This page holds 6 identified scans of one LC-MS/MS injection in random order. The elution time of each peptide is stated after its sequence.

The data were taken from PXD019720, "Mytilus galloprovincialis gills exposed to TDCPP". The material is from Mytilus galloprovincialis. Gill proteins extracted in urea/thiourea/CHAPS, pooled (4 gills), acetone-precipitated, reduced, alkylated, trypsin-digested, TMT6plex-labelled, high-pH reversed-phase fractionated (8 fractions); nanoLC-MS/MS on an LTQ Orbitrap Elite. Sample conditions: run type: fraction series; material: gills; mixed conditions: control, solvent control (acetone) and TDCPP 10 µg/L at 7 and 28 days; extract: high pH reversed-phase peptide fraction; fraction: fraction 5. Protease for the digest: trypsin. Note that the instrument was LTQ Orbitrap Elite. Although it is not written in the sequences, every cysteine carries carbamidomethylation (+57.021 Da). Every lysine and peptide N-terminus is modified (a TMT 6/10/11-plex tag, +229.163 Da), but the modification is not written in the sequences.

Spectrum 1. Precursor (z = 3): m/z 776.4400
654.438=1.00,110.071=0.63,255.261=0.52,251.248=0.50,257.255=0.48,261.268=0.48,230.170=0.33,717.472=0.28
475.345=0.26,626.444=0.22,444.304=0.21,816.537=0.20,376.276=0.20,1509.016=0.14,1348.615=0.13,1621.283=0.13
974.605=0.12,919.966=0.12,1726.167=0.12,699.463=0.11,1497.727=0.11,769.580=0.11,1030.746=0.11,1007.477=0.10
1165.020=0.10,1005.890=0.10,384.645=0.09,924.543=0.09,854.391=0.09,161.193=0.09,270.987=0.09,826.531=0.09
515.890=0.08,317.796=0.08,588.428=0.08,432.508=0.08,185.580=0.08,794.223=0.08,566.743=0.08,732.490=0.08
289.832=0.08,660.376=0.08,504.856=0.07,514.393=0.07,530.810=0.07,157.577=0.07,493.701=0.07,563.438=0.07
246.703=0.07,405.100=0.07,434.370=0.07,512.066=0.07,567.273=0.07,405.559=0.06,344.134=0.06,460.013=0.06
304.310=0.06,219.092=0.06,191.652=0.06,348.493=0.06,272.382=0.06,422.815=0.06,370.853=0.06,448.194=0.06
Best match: LTPLHCATTEGTVEIVK (99%)
Fragment ions: H immonium 110.071 | whole tag 230.170 | y1 376.276 | b2 444.304 | y2 475.345 | y3 588.428 | a4 626.444 | b4 654.438 | y4-H2O 699.463 | y4 717.472 | y5 816.537 | y7 974.605
RT (min): 122.0

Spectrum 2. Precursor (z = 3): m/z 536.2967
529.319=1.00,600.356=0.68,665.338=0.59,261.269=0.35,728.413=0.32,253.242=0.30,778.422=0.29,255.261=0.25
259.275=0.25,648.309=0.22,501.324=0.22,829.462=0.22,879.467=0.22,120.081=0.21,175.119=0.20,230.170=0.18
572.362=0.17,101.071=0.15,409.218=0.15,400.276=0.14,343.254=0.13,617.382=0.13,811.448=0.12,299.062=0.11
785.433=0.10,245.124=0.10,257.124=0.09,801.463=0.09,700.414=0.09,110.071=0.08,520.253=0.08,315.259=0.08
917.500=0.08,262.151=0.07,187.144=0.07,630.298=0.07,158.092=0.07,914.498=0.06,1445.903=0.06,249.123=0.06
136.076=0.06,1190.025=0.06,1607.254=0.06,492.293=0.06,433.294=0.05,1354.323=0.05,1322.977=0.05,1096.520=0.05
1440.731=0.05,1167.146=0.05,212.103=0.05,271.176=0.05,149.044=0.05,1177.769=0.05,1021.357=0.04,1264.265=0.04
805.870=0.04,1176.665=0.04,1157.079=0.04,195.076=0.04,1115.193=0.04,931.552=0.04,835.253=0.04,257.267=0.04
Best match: LGEAQTLQQFSR (99%)
Fragment ions: Q immonium 101.071 | F immonium 120.081 | y1-NH3 158.092 | y1 175.119 | whole tag 230.170 | y2-NH3 245.124 | internal QQ 257.124 | y2 262.151 | a1 315.259 | b1 343.254 | b2 400.276 | y3 409.218 | a3 501.324 | y4-NH3 520.253 | b3 529.319 | a4 572.362 | b4 600.356 | y5-NH3 648.309 | y5 665.338 | a5 700.414 | b5 728.413 | y6 778.422 | a6 801.463 | b6-H2O 811.448 | b6 829.462 | y7 879.467
RT (min): 118.8

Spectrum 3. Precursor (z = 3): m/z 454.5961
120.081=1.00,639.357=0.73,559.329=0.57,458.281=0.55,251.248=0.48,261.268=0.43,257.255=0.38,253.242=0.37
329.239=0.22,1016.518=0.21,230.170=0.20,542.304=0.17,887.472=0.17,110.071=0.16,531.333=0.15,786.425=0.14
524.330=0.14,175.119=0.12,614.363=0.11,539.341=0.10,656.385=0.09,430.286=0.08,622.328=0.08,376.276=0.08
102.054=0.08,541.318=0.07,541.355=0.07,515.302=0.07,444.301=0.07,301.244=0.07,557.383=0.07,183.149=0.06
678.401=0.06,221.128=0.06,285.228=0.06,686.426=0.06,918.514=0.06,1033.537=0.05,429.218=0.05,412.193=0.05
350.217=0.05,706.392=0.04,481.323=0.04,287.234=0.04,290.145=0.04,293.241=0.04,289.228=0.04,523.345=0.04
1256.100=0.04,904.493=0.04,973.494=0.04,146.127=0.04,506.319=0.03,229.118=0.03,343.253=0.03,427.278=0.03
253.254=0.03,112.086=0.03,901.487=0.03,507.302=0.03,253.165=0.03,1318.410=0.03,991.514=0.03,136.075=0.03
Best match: VETFPLRRD (98%)
Fragment ions: E immonium 102.054 | R-NH3 immonium 112.086 | F immonium 120.081 | whole tag 230.170 | y2 290.145 | a1 301.244 | b1 329.239 | y3-NH3 429.218 | a2 430.286 | b2 458.281 | internal PLRR 523.345 | a3 531.333 | b3-H2O 541.318 | y4-NH3 542.304 | b3 559.329 | y5-NH3 639.357 | y5 656.385 | a4 678.401 | b4 706.392 | y6-NH3 786.425 | y7-NH3 887.472 | y7 904.493 | y8-NH3 1016.518 | y8 1033.537
RT (min): 85.1

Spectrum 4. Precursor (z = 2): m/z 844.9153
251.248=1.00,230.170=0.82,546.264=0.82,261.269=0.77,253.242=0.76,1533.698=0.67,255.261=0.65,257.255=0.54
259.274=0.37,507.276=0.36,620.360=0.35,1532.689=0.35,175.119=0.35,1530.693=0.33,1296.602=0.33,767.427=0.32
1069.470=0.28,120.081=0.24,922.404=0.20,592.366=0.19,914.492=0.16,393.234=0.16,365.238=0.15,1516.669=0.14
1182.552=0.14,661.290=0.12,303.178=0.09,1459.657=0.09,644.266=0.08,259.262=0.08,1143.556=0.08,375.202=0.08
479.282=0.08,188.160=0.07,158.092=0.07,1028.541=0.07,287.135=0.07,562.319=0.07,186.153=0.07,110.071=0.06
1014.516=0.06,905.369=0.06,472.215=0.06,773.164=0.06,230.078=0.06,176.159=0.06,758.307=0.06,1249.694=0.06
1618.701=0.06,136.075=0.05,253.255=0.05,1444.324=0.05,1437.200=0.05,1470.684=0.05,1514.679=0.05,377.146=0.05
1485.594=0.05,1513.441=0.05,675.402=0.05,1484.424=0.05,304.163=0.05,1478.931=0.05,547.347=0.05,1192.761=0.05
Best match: YNIFFNDGNAER (99%)
Fragment ions: F immonium 120.081 | Y immonium 136.075 | y1-NH3 158.092 | y1 175.119 | whole tag 230.170 | y2-NH3 287.135 | y2 304.163 | a1 365.238 | y3 375.202 | internal FND 377.146 | b1 393.234 | y4-NH3 472.215 | a2 479.282 | b2 507.276 | y5 546.264 | a3 592.366 | b3 620.360 | y6-NH3 644.266 | y6 661.290 | y7-NH3 758.307 | b4 767.427 | y8-NH3 905.369 | b5 914.492 | y8 922.404 | b6 1028.541 | y9 1069.470 | b7 1143.556 | y10 1182.552 | y11 1296.602
RT (min): 141.3

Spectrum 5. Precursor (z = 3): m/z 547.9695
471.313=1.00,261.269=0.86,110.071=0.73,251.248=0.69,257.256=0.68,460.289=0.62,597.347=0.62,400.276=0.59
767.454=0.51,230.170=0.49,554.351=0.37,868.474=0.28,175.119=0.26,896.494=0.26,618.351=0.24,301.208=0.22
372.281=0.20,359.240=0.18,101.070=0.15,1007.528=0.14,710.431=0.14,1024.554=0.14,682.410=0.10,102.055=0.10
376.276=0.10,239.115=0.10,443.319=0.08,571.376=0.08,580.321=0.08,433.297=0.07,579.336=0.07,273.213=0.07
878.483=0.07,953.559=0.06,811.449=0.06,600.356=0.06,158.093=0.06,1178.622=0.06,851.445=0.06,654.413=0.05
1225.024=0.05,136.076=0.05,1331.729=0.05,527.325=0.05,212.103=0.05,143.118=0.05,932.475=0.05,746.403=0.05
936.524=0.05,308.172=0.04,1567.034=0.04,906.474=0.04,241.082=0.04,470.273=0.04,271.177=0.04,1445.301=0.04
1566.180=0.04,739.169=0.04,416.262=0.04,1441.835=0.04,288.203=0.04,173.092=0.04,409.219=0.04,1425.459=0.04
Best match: AVAM(+15.99)QEGLHTAIR (99%)
Fragment ions: Q immonium 101.070 | E immonium 102.055 | H immonium 110.071 | y1-NH3 158.093 | internal TA 173.092 | y1 175.119 | whole tag 230.170 | internal HT 239.115 | y2-NH3 271.177 | a1 273.213 | y2 288.203 | b1 301.208 | internal GLH 308.172 | y3 359.240 | a2 372.281 | b2 400.276 | internal GLHT 409.219 | a3 443.319 | y4 460.289 | b3 471.313 | b4-CH4SO 554.351 | y5-H2O 579.336 | y5-NH3 580.321 | y5 597.347 | b4 618.351 | b5-CH4SO 682.410 | y6 710.431 | b5 746.403 | y7 767.454 | b6-CH4SO 811.449 | b7-CH4SO 868.474 | y8-H2O 878.483 | y8 896.494 | b7 932.475 | y9-NH3 1007.528 | y9 1024.554 | y11-CH4SO 1178.622
RT (min): 63.0

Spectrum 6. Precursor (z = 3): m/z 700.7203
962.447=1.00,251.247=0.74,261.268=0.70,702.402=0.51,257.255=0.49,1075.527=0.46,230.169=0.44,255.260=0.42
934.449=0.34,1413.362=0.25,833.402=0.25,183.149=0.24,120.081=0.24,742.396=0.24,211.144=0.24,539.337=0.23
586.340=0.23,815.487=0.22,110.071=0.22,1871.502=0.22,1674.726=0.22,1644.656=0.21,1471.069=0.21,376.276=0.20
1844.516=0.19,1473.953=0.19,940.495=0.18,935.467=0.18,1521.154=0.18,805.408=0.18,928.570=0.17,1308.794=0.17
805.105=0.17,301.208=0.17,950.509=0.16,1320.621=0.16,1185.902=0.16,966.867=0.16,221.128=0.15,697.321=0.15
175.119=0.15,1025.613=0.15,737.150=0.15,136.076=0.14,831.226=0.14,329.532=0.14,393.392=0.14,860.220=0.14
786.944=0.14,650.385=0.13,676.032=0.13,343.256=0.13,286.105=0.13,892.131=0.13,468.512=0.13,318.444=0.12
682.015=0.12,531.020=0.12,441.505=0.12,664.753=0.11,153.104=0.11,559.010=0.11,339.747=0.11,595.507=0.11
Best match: AVGESCELPLLYYK (99%)
Fragment ions: Y immonium 136.076 | whole tag 230.169 | b1 301.208 | y1 376.276 | y2 539.337 | b4 586.340 | y3 702.402 | a6 805.408 | y4 815.487 | b6 833.402 | y5 928.570 | a7 934.449 | b7 962.447 | y6 1025.613 | b8 1075.527
RT (min): 170.8